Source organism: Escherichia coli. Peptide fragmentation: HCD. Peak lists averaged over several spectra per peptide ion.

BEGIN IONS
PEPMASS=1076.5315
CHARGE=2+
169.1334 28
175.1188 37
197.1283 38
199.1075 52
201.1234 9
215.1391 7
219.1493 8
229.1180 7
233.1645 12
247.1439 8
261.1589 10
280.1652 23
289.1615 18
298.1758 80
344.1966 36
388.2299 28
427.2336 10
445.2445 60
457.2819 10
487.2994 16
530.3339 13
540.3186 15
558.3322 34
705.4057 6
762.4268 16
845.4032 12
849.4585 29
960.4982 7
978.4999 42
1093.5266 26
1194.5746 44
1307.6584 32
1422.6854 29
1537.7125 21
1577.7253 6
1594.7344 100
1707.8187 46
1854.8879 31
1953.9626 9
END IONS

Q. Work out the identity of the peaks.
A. y1+ (175.1188), y2+ (289.1615), y3+ (388.2299), y4+ (487.2994), y6+ (705.4057), y7+ (762.4268), y8+ (849.4585), y9+ (978.4999), y10+ (1093.5266), y11+ (1194.5746), y12+ (1307.6584), y13+ (1422.6854), y14+ (1537.7125), y16+ (1707.8187), y17+ (1854.8879), y18+ (1953.9626), b2+ (199.1075), b3+ (298.1758), b4+ (445.2445), b5+ (558.3322), b8+ (845.4032), b15+ (1594.7344), y9-H2O+ (960.4982), b3-H2O+ (280.1652), b4-H2O+ (427.2336), b5-H2O+ (540.3186), a5+ (530.3339), int PV-CO (169.1334), int PV (197.1283), int DL-CO (201.1234), int LT (215.1391), int VF-CO (219.1493), int DL (229.1180), int FL-CO (233.1645), int VF (247.1439), int FL (261.1589), int PVF (344.1966), int PVFL (457.2819)

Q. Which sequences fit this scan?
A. TPVFLGDDLTDESGFAVVNR 0.99

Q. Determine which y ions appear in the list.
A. y1, y2, y3, y4, y6, y7, y8, y9, y10, y11, y12, y13, y14, y16, y17 and y18.

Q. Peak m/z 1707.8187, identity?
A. m/z 1707.8187 represents y16+, namely the last 16 residues (LGDDLTDESGFAVVNR), charge 1+.